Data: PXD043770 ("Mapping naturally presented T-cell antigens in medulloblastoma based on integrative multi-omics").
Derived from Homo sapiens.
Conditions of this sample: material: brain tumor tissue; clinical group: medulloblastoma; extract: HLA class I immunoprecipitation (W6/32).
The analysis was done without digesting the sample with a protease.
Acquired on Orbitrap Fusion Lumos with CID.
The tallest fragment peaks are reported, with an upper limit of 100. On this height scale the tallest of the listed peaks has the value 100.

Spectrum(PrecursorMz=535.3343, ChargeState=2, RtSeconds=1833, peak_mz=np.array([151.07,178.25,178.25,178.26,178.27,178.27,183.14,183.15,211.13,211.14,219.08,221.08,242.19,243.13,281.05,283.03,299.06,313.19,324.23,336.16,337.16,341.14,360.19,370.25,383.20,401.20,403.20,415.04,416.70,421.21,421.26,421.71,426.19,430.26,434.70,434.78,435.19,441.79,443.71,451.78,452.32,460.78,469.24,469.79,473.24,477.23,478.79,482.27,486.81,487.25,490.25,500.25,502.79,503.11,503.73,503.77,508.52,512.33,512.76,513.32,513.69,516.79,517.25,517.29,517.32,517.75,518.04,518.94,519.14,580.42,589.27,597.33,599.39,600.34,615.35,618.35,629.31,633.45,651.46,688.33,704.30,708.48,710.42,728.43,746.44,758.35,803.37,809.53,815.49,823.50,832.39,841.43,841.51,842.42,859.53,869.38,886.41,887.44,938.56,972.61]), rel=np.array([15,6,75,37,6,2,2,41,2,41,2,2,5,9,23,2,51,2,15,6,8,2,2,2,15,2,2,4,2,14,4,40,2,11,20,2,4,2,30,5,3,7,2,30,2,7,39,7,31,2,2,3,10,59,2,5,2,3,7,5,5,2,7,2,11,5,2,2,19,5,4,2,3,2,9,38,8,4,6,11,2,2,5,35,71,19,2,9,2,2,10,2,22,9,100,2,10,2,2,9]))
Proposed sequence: PLIKKAGTEL
Certainty: 99%
Mods: none | Formula: C49H88N12O14 | Calculated mass: 1068.6543 Da | Precursor mass error: -0.2 ppm | Explained intensity: 42% | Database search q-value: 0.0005 | Protein: Apolipoprotein A-II (APOA2, P02652) | Location: 74-83 | Order not shown by the fragments: none
Marked peaks:
* 490.25 = y5
* 618.35 = y6
* 746.44 = y7
* 859.53 = y8
* 430.26 = y8²⁺
* 972.61 = y9
* 486.81 = y9²⁺
* 211.14 = b2
* 324.23 = b3
* 452.32 = b4
* 580.42 = b5
* 651.46 = b6
* 708.48 = b7
* 809.53 = b8
* 938.56 = b9
* 469.79 = b9²⁺
* 243.13 = y2-H2O
* 401.20 = y4-H2O
* 600.34 = y6-H2O
* 728.43 = y7-H2O
* 841.51 = y8-H2O
* 421.26 = y8-H2O²⁺
* 633.45 = b6-H2O
* 460.78 = b9-H2O²⁺
* 183.15 = a2
* 242.19 = internal IK